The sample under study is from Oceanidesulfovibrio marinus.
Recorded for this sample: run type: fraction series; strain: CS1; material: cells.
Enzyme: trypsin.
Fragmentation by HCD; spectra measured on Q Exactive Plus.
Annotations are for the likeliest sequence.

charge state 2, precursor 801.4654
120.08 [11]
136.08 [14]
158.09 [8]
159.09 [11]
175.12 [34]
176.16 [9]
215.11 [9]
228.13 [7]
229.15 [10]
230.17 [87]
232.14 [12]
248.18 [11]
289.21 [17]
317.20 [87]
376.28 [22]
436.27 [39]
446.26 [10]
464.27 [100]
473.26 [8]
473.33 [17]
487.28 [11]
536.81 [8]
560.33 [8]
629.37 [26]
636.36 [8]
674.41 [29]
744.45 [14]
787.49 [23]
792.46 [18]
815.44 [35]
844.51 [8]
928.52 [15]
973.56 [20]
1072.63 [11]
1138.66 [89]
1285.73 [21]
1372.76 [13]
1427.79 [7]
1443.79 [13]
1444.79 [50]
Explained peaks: 175.12 = y1 +R | 232.14 = y2 +G | 629.37 = y6 | 815.44 = y8 +GE | 928.52 = y9 +I | 1138.66 = y11 +PL | 1285.73 = y12 +F | 317.20 = b1 +(tmt)-S | 464.27 = b2 +F | 674.41 = b4 +PL | 787.49 = b5 +I | 844.51 = b6 +G | 973.56 = b7 +E | 1072.63 = b8 +V | 158.09 = y1-NH3 | 215.11 = y2-NH3 | 446.26 = b2-H2O | 289.21 = a1 | 436.27 = a2 | 792.46 = precursor-H2O^2+ | 228.13 = internal VQ | 120.08 = imm(F) | 230.17 = intact tag
Ranked matches:
#1 (tmt)-SFPLIGEVQAVGR (confidence 99%)
PTMs: a TMT 6/10/11-plex tag on the N-terminus | Monoisotopic mass: 1600.9140 Da | Intensity explained: 75% | From protein: Polysaccharide export protein (DQK91_20355, A0A6P1ZE79) | Taxon: Oceanidesulfovibrio marinus | Observed mass: 1600.916 Da | Residues whose order the peaks leave open: P3-L4, Q9-V11